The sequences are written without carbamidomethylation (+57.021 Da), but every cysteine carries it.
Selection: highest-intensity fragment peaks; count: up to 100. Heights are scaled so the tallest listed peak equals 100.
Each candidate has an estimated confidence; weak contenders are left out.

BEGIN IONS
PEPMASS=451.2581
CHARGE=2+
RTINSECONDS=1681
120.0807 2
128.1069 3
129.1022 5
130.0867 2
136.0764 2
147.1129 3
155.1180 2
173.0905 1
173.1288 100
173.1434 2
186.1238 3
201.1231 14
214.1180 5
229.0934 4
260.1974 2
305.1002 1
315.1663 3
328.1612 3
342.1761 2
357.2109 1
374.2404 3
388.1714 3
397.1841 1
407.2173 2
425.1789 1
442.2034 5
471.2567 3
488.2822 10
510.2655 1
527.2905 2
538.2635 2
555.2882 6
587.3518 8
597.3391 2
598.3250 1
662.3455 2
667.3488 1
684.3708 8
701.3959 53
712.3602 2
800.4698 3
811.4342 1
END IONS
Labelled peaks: 147.11 -> y(1) +K, 260.20 -> y(2) +L, 374.24 -> y(3) +N, 488.28 -> y(4) +N, 587.35 -> y(5) +V, 701.40 -> y(6) +N, 800.47 -> y(7) +V, 201.12 -> b(2) +TV, 315.17 -> b(3) +N, 129.10 -> y(1)-H2O, 130.09 -> y(1)-NH3, 357.21 -> y(3)-NH3, 471.26 -> y(4)-NH3, 684.37 -> y(6)-NH3, 510.27 -> b(5)-H2O, 173.13 -> a(2), 186.12 -> internal VN-CO, 214.12 -> internal VN, 229.09 -> internal NN, 328.16 -> internal NVN, 342.18 -> internal NNL, 442.20 -> internal NVNN
Peptide matches:
1. TVNVNNLK	confident, 99%
Calculated mass: 900.5029 Da; Error: -1.4 ppm; Matched intensity: 86%; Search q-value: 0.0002; Protein match: DNA, SC023 (AO090023000905, Q2UGB5); Position in protein: 173-180; Neutral mass: 900.502 Da

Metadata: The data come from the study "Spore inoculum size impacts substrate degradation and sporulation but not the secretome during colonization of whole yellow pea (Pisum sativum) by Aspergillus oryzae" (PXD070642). Species in the dataset: Lathyrus oleraceus and Aspergillus oryzae RIB40. Conditions of this sample: material: aqueous extract of colonized pea; time: 7 days; medium: whole yellow pea (solid-state fermentation). Proteins were digested with trypsin. Run on Orbitrap Exploris 480.